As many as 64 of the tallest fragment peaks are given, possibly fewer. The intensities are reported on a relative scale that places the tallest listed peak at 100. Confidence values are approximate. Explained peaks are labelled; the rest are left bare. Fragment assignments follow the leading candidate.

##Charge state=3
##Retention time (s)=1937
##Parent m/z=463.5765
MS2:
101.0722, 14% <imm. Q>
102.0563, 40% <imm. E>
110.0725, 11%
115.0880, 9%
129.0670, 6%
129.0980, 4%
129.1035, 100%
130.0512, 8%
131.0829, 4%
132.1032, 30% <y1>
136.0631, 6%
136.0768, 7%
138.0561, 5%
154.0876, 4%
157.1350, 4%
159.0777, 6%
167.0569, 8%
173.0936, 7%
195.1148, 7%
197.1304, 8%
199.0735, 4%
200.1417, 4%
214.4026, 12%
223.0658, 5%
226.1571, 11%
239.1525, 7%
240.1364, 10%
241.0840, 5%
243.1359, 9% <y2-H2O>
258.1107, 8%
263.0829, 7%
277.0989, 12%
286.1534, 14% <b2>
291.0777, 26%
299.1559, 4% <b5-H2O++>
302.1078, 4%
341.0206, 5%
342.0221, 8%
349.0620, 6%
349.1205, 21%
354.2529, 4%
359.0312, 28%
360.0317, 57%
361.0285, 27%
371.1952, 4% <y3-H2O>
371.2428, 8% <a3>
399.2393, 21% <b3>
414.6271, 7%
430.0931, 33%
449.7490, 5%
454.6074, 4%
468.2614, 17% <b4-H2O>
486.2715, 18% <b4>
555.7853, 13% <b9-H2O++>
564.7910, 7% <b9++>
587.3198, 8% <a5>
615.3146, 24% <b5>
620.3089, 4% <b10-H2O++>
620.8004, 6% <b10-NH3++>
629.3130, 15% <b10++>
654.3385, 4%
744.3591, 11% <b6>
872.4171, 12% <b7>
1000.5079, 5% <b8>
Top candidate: RELSEEQKQEI (near certain)
Modifications: none | Calculated mass: 1387.6943 Da | Backbone bonds with an ion: 9 of 10 | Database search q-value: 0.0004 | Source protein: Centrin-3 (CETN3, O15182)

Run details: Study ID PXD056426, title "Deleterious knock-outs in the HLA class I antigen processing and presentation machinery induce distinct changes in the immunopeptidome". This sample is of Homo sapiens origin. Experimental condition: strain: HAP1; material: cultured cells; extract: HLA class I immunopeptides (W6/32 immunoprecipitation). The peptides were measured without protease digestion. These are HCD spectra acquired on Q Exactive HF.